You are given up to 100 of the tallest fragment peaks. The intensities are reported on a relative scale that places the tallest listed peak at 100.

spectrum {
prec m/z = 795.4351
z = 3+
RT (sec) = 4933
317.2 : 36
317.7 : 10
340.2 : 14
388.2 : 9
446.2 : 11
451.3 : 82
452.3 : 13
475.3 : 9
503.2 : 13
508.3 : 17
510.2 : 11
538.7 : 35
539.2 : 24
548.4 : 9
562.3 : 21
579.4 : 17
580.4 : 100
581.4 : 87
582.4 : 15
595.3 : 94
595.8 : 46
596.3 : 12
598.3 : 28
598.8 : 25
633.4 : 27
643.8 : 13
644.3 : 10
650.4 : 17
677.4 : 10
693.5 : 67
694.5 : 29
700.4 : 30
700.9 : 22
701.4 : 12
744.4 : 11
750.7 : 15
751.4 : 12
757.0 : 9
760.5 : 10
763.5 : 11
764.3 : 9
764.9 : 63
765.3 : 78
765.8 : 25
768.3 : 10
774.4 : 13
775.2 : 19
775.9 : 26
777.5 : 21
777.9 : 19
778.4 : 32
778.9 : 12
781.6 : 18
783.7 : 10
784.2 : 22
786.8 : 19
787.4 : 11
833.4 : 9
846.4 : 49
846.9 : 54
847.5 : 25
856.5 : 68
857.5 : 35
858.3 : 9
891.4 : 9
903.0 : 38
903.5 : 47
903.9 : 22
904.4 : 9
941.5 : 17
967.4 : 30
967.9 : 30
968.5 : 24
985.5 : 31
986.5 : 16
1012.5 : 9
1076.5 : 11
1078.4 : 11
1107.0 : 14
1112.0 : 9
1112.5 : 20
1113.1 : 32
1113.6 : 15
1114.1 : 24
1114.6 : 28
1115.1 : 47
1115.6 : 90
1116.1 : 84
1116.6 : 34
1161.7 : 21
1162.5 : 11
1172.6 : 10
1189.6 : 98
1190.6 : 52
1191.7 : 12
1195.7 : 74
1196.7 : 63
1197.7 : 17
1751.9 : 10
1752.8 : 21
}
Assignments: 451.3 y1; 580.4 y2; 693.5 y3; 856.5 y4; 985.5 y5; 1195.7 y7; 598.3 y7(2+); 1751.9 y12; 633.4 b3; 317.2 b3(2+); 891.4 b5; 446.2 b5(2+); 510.2 b6(2+); 1076.5 b7; 538.7 b7(2+); 1189.6 b8; 595.3 b8(2+); 643.8 b9(2+); 700.4 b10(2+); 765.3 b11(2+); 846.9 b12(2+); 903.0 b13(2+); 967.9 b14(2+); 562.3 y2-H2O; 744.4 b4-H2O; 452.3 y1 M+1; 694.5 y3 M+1; 857.5 y4 M+1; 986.5 y5 M+1; 1190.6 b8 M+1; 1196.7 y7 M+1
Matches:
1) (+304.21)-GRN(+0.98)EEQGIPLEYLEK(+304.21), probability 95%
PTMs: a TMTpro tag on the N-terminus, deamidation on N3 and a TMTpro tag on K15
Formula: C93[13C]14H172N22[15N]4O34
Theoretical neutral mass: 2383.2880 Da
Precursor mass error: -1.9 ppm
Share of listed intensity explained: 46%
Bonds covered: 11 of 14
Measured neutral mass: 2383.283 Da
Residues whose order the peaks leave open: G1-N3

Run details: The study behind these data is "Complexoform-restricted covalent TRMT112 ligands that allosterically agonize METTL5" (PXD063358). Taxon: Homo sapiens. Recorded for this sample: strain: Ramos; material: cells; extract: streptavidin enrichment of probe-labelled proteins (protein-directed ABPP); method: TMT multiplex, MS3, Orbitrap; multiplexed conditions: DMSO or competitors FWG-1A, FWG-1B, FWG-2A, FWG-2B (50 µM, 3 h) followed by alkyne probes FWG-3A, FWG-3B, FWG-4A, FWG-4B (10 µM, 1 h); fraction: 05. Proteolytic enzyme: trypsin. Fragmentation by CID. Fragment tolerance: 0.5 m/z.